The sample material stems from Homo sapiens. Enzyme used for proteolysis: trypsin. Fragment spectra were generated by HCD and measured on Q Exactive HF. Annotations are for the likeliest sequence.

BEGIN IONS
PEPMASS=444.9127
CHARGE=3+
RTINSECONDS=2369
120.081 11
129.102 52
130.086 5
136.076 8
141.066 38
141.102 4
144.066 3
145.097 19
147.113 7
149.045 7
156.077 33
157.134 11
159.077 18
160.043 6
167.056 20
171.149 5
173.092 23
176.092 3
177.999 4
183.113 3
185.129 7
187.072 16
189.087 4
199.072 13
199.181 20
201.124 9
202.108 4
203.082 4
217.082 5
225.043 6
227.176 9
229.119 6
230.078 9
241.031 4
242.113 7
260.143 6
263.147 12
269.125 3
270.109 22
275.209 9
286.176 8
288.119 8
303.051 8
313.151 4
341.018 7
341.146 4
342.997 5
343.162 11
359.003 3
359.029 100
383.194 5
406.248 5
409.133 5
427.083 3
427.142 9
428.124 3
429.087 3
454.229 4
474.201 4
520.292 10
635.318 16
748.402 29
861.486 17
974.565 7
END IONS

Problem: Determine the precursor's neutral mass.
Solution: 1331.716 Da. Working: subtract the proton mass 1.00728 from the m/z, then multiply by 3.

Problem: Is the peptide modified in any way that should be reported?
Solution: None.

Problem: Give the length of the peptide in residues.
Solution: The peptide has 12 residues.

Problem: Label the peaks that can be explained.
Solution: y1+ +K at 147.113; y2+ +K at 275.209; y3+ +M at 406.248; y4+ +N at 520.292; y5+ +D at 635.318; y6+ +L at 748.402; y7+ +L at 861.486; y8+ +L at 974.565; b2+ +AD at 187.072; b3+ +T at 288.119; y1-H2O+ at 129.102; y1-NH3+ at 130.086; b3-H2O+ at 270.109; b4-H2O+ at 341.146; b5-H2O+ at 454.229; a2+ at 159.077; internal-TAL at 286.176; internal-LDN at 343.162; internal-LDNM at 474.201

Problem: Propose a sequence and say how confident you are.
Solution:
  ADTALLLDNMKK - very high, 99%

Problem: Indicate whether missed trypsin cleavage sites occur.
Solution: Total missed: 1 (after K11).